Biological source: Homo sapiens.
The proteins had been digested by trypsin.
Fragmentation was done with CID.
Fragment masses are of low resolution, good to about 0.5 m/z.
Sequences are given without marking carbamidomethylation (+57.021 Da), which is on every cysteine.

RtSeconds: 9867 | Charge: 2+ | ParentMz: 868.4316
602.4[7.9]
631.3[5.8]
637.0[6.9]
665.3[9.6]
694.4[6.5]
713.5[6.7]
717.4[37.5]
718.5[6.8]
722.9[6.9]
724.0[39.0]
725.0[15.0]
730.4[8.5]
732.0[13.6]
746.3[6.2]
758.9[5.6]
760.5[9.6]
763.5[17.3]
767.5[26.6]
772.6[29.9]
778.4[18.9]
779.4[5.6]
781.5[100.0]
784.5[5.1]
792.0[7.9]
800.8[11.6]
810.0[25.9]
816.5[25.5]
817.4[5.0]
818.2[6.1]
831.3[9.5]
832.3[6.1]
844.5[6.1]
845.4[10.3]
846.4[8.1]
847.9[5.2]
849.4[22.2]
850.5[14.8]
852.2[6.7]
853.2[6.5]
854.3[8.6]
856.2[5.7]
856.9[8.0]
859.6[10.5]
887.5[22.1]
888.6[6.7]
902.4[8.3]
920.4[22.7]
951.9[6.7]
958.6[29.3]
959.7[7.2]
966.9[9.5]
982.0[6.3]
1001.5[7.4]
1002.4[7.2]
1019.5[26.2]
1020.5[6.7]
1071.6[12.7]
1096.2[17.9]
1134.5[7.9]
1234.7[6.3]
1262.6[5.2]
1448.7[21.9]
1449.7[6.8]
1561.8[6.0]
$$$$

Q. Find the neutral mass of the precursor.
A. Subtract 1.00728 from the m/z and multiply the result by 2: 1734.849 Da.

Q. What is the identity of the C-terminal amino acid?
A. V = valine.

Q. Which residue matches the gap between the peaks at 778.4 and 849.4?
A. Observed 71.0, residue mass 71.0, matched to alanine (A).

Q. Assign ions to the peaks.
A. y5 602.4; y6 717.4; y7 816.5; y8 887.5; y9 958.6; y10 1071.6; y11 1234.7; y13²⁺ 724.0; b6 665.3; b7 778.4; b8 849.4; b9 920.4; b10 1019.5; b11 1134.5; b12 1262.6; b13 1448.7; b15²⁺ 810.0; b7-H2O 760.5; b8-H2O 831.3; b9-H2O 902.4; b10-H2O 1001.5; y14-H2O²⁺ or b14-H2O²⁺ 772.6; y14²⁺ or b14²⁺ 781.5; parent-H2O²⁺ 859.6; y6 13C 718.5; b7 13C 779.4; y7 13C 817.4; b8-H2O 13C 832.3; b8 13C 850.5; y8 13C 888.6; y9 13C 959.7; b10 13C 1020.5; b13 13C 1449.7

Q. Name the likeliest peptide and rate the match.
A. SSDPDYLAAVDKWLGV (98%)